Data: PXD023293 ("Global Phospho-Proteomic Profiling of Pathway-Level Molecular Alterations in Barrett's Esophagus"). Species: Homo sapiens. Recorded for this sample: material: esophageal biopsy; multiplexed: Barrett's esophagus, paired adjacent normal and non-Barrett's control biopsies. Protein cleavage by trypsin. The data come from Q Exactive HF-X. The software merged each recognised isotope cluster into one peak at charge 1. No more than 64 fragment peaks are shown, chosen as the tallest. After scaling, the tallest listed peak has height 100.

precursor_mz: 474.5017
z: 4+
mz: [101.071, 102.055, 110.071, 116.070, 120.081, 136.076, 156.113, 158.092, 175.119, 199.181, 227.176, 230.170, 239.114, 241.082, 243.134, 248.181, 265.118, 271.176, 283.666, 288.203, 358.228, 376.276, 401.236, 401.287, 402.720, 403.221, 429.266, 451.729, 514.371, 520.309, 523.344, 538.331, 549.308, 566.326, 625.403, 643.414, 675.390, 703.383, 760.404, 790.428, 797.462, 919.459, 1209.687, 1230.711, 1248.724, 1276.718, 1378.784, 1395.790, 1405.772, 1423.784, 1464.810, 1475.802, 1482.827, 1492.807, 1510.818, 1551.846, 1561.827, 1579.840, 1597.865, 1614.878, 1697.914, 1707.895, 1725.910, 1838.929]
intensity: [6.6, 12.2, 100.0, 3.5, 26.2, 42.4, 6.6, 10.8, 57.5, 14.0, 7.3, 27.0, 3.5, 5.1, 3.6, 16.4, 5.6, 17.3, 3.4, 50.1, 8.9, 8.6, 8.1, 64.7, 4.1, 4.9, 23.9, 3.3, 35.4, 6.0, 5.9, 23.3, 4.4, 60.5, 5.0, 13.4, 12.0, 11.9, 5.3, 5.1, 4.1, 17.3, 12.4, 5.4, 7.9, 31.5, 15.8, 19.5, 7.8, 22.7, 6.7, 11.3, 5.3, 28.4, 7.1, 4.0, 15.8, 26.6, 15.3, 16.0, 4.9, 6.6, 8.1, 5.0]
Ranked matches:
  (tmt)-YEDFSNLGTTHLLR, probability 90%
Chemical formula: C82[13C]4H132N21[15N]O26; Error: -0.6 ppm; Cleavages seen: 4 of 13; Protein: Cytochrome b-c1 complex subunit 2, mitochondrial (UQCRC2, P22695); Position in protein: 71-84; Order taken from the database: Y1-L7, G8-H11
What each peak is: 102.06 (imm E), 110.07 (imm H), 120.08 (imm F), 136.08 (imm Y), 158.09 (y1-NH3), 175.12 (y1), 230.17 (whole tag), 271.18 (y2-NH3), 288.20 (y2), 401.29 (y3), 797.46 (y7)